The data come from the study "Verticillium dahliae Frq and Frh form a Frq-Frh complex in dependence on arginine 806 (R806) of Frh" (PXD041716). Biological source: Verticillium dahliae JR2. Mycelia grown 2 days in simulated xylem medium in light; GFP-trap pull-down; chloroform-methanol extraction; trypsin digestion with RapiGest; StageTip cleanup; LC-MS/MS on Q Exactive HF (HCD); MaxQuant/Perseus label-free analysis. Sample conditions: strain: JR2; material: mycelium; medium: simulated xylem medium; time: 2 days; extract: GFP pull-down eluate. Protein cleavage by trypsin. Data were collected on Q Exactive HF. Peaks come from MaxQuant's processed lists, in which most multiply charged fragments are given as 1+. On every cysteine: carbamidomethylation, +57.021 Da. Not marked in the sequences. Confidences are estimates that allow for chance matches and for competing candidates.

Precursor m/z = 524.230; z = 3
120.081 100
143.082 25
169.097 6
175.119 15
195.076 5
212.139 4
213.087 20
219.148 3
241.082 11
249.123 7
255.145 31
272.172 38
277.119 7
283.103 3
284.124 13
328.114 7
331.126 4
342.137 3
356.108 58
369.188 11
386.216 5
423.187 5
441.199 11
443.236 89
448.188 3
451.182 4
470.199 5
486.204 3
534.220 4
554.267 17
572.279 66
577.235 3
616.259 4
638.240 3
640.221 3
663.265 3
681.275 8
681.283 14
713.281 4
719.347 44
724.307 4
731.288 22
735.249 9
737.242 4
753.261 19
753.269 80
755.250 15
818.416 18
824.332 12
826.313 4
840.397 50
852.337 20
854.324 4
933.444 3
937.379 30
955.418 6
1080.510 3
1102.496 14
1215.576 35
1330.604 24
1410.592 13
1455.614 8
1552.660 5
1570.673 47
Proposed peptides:
1. M[+15.9949]DDLFDVFEGNPR - very likely
Intensity explained: 50% | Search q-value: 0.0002 | Observed mass: 1569.668 Da | Order not fixed by the main ion series: M1-L4
Fragment matches:
120.081 imm F
175.119 y1
249.123 int(FE-CO)
255.145 y2-NH3
272.172 y2
277.119 int(FE)
369.188 y3-NH3
386.216 y3
443.236 y4
554.267 y5-H2O
572.279 y5
719.347 y6
753.269 b6
818.416 y7
852.337 b7
933.444 y8
1080.510 y9